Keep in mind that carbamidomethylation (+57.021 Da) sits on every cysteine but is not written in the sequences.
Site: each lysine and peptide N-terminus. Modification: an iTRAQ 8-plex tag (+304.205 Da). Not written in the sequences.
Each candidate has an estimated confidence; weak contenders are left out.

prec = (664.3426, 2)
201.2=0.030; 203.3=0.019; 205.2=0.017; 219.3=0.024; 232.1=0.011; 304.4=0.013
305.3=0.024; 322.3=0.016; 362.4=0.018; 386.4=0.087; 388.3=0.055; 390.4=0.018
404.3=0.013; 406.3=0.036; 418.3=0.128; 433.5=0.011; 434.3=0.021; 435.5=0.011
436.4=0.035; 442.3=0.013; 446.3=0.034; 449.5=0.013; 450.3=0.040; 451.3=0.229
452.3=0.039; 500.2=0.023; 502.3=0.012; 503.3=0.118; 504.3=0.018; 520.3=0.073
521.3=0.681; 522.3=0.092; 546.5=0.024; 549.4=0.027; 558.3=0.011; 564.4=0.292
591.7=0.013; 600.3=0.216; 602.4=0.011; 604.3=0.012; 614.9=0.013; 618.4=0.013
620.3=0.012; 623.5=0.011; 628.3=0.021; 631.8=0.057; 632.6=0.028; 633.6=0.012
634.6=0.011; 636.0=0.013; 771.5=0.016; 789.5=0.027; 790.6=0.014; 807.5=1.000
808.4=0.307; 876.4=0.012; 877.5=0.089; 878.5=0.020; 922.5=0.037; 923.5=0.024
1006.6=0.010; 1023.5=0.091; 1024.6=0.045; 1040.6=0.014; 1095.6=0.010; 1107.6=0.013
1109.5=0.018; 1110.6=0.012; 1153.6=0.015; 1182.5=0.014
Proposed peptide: TDPSGDYIR
Match probability: 0.99
Mods: only the fixed ones
Elemental formula: C50[13C]7H90N15[15N]O20
Calculated mass: 1326.6722 Da
Explained intensity: 69%
Cleavages seen: 3 of 8
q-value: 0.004
Protein match: Cryptochrome-2 (Cry2, Q923I8)
Residues whose order the peaks leave open: P3-D6, Y7-R9
Matched peaks: b1 (406.3) | y3-NH3 (434.3) | y3 (451.3) | y3 M+1 (452.3) | b2-H2O (503.3) | b2-H2O M+1 (504.3) | b2 (521.3) | b2 M+1 (522.3) | y4-NH3 (549.4) | b3-H2O (600.3) | y7-H2O (789.5) | y7-H2O M+1 (790.6) | y7 (807.5) | y7 M+1 (808.4) | b6 (877.5) | b6 M+1 (878.5) | y8 (922.5) | y8 M+1 (923.5) | b7-NH3 (1023.5) | b7-NH3 M+1 (1024.6)

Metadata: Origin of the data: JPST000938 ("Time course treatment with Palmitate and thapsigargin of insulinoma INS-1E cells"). Taxon: Rattus rattus. The sample: material: INS-1E insulinoma cells; strain: INS-1E. Protein cleavage by trypsin. Instrument: LTQ Orbitrap Velos, CID. Fragment m/z values are accurate only to about 0.5.